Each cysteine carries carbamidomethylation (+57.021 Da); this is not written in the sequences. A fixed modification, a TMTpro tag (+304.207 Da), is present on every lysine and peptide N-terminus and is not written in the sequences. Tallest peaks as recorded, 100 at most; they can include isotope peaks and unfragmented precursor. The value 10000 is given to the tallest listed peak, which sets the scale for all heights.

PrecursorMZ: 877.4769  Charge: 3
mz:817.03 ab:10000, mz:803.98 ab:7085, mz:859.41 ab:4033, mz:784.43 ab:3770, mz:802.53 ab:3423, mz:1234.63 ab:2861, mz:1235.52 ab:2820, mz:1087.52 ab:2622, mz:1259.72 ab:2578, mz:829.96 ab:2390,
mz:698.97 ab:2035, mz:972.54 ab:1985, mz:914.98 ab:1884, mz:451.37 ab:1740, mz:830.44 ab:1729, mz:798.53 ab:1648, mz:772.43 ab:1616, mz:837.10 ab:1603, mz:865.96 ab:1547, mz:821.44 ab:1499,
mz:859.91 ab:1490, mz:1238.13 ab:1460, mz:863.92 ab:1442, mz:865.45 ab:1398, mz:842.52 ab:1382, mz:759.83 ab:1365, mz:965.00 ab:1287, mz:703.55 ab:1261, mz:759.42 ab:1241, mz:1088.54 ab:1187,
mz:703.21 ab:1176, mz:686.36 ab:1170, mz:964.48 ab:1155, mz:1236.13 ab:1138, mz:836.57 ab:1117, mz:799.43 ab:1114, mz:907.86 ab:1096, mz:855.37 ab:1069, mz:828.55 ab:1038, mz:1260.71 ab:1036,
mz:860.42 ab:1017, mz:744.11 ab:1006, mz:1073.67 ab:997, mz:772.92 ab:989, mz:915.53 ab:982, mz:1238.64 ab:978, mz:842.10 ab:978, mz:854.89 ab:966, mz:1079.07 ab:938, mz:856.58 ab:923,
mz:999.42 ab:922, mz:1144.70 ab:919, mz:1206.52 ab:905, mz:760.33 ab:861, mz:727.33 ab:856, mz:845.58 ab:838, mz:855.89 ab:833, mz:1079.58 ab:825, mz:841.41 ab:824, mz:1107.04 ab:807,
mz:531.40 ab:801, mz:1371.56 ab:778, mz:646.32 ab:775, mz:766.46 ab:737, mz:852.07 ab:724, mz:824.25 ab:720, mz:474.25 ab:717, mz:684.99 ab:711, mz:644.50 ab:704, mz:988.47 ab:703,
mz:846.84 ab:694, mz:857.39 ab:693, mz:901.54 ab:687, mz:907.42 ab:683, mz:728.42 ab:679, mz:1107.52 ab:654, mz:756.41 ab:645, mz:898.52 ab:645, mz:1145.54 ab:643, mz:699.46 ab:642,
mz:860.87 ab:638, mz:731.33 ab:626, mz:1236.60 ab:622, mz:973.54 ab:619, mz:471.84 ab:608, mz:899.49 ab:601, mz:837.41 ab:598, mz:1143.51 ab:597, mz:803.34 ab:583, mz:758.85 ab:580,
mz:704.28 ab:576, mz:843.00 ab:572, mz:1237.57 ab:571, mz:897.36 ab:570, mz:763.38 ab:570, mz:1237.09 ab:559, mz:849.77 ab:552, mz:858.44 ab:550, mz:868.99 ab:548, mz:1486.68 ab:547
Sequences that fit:
1) ILLSATGLADHFDAVVGGDEVAR (confident, 99%)
Precursor mass error: +2.0 ppm; Bond coverage: 14 of 22; Species: Streptomyces formicae; Precursor neutral mass: 2629.409 Da
Peaks accounted for: 451.37 [y9^2]; 474.25 [y4]; 531.40 [b2]; 644.50 [b3]; 646.32 [y6]; 686.36 [y13^2 or y7-NH3]; 698.97 [b11^2]; 703.21 [y7]; 703.55 [a4]; 744.11 [y14^2]; 772.43 [b12^2]; 784.43 [y8-H2O or b5-H2O]; 802.53 [b5 or y8]; 829.96 [b13^2]; 865.96 [b14^2]; 901.54 [y9]; 914.98 [y18^2 or b15^2]; 964.48 [b16^2]; 972.54 [y10]; 973.54 [y10 13C]; 1073.67 [b8]; 1079.07 [b19^2]; 1087.52 [y11]; 1088.54 [y11 13C]; 1107.04 [y22^2]; 1143.51 [b20^2]; 1144.70 [b9]; 1145.54 [b9 13C]; 1234.63 [y12]; 1259.72 [b10]; 1260.71 [b10 13C]; 1371.56 [y13]; 1486.68 [y14]

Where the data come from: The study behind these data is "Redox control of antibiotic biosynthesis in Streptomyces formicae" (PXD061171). Origin (species): Streptomyces formicae. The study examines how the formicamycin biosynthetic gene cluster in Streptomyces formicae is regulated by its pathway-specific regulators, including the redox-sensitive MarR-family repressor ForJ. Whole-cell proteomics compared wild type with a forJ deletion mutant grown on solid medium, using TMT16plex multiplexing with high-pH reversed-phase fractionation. Recorded for this sample: material: whole-cell biomass; medium: SFM agar; time: 5 days growth. Digestion protease: trypsin. The spectra come from Orbitrap Eclipse, and fragmentation was by CID. Low-resolution MS/MS; allow 0.5 m/z on fragment masses.